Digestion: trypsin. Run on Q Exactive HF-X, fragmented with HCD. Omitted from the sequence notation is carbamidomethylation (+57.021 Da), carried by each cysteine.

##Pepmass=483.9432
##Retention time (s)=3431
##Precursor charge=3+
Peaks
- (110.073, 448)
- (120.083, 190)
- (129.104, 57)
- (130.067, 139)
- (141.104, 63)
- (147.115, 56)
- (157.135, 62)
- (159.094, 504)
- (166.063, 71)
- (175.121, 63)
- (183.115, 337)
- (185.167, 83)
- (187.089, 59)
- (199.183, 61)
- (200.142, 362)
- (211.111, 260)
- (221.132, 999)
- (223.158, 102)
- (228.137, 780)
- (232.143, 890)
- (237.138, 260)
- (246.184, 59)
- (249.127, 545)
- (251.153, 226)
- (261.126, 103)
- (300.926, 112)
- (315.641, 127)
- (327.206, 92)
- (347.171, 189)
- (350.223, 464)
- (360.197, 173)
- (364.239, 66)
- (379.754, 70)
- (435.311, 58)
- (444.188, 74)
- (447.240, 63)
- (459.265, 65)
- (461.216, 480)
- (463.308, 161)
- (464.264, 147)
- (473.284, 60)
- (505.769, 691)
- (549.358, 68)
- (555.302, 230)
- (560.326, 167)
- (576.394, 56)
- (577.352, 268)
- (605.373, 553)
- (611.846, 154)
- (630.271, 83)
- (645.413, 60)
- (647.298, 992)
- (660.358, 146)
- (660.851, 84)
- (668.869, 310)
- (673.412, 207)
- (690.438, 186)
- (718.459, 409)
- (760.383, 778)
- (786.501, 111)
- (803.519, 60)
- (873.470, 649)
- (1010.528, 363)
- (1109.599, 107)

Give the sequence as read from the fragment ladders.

Precursor m/z 483.9432 at 3+ works out to 1448.808 Da neutral mass.

Series: y; read from: C-terminus; start: water plus a proton (19.018):
y1 175.121: +156.103 = R
y2 232.143: +57.022 = G
y3 347.171: +115.028 = D
y4 461.216: +114.045 = N
y5 647.298: +186.082 = W
y6 760.383: +113.085 = L/I
y7 873.470: +113.087 = L/I
y8 1010.528: +137.058 = H
y9 1109.599: +99.071 = V
Last y ion to MH+: 340.22 = a gap of unknown composition

b ladder, read from the N-terminal end, beginning with a proton (1.007):
b2 228.137: +227.130 = a gap (could be A + R, or L/I + N, or Q + V, in either order)
b? 577.352: +349.215 = a gap of unknown composition
b? 690.438: +113.086 = L/I
b? 803.519: +113.081 = L/I

Joining the ladders at b 228.137 and y 1109.599: 113.09 = L/I

Sequence with mass gaps: (227.130 Da)LVHLLWNDGR. L is written for L/I.

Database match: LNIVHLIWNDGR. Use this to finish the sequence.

- LN: calculated 227.127, observed 227.130
Calculated mass 1448.789 Da; observed 1448.808 Da.

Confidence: confident, 99%
Ion assignments: 647.298 is y5, 232.143 is y2, 228.137 is b2, 760.383 is y6, 505.769 is y8^2, 873.470 is y7, 159.094 is imm. W, 461.216 is y4, 350.223 is internal IVH, 110.073 is imm. H, 1010.528 is y8, 200.142 is a2, 668.869 is y11^2, 577.352 is b5, 211.111 is b2-NH3, 237.138 is internal VH, 555.302 is y9^2, 251.153 is internal HL, 673.412 is b6-NH3, 347.171 is y3, 690.438 is b6, 560.326 is b5-NH3, 463.308 is internal IVHL, 611.846 is y10^2, 464.264 is internal NIVH, 660.358 is y11-NH3^2, 315.641 is y5-NH3^2, 786.501 is b7-NH3, 1109.599 is y9, 223.158 is internal HL-CO, 327.206 is internal NIV, 630.271 is y5-NH3, 444.188 is y4-NH3, 549.358 is a5, 364.239 is internal HLI, 175.121 is y1, 803.519 is b7